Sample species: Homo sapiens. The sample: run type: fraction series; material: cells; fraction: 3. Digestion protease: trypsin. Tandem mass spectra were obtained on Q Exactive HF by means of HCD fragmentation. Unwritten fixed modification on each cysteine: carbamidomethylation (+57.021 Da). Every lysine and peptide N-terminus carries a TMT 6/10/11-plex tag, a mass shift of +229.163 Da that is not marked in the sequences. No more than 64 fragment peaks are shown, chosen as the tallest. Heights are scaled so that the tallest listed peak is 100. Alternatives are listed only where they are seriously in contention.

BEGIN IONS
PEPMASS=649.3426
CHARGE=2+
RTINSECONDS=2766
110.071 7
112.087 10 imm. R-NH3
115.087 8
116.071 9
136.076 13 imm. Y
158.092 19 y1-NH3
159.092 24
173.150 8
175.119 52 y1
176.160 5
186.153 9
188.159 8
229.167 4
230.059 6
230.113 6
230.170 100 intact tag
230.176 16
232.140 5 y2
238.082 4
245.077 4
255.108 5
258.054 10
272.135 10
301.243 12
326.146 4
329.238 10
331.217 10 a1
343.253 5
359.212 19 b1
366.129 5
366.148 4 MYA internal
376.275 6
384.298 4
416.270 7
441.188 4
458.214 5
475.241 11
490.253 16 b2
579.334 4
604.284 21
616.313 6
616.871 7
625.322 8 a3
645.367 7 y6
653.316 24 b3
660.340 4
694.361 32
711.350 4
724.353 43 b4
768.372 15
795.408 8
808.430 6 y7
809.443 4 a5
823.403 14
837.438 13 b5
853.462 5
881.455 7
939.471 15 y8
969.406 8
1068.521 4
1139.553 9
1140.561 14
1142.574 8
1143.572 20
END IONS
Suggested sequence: EMYALTQGR (confidence 0.99)
Precursor error: +0.6 ppm
Cleavages seen: 7 of 8
From protein: Dihydroorotate dehydrogenase (quinone), mitochondrial (DHODH, Q02127)
Position in protein: 318-326
Taxon: Homo sapiens
Apparently also in the isolation window: VSYDEWNR, charge 2, m/z 649.32; its peaks: b2 = 416.270, y3 = 475.241, b3 = 579.334, y4 = 604.284, b4 = 694.361, b5 = 823.403, y7 = 969.406